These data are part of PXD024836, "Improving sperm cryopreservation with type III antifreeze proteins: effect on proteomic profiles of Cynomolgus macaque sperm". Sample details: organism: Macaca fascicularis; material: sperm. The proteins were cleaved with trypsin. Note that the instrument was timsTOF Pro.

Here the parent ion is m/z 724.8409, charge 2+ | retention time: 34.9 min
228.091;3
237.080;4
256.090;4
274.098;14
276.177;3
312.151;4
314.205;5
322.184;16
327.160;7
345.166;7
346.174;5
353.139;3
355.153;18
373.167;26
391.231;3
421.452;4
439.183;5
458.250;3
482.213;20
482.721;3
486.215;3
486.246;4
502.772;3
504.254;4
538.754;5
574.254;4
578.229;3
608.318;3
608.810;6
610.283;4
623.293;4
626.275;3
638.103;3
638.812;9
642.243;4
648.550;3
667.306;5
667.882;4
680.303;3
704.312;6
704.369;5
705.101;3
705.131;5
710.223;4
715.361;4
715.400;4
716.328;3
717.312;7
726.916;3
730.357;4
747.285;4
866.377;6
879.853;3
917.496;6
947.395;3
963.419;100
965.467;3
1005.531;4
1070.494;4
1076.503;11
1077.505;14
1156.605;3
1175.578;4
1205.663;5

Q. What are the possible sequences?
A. GDTVIPYHEDFR (99%)

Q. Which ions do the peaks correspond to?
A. 256.090 is b3-H2O; 274.098 is b3; 314.205 is internal-TVI; 322.184 is y2; 355.153 is b4-H2O; 373.167 is b4; 482.213 is y7++; 486.246 is b5; 538.754 is y8++; 638.812 is y10++; 642.243 is internal-PYHED; 716.328 is precursor-NH3++; 866.377 is y6; 963.419 is y7; 1076.503 is y8; 1077.505 is y8 iso1; 1175.578 is y9

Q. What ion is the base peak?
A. At m/z 963.419 the ion is y7, which denotes the last 7 residues (PYHEDFR), charge 1+.

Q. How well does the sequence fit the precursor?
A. Theory gives m/z 724.8439; the error is then -4.1 ppm.

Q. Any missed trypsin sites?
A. No site was missed.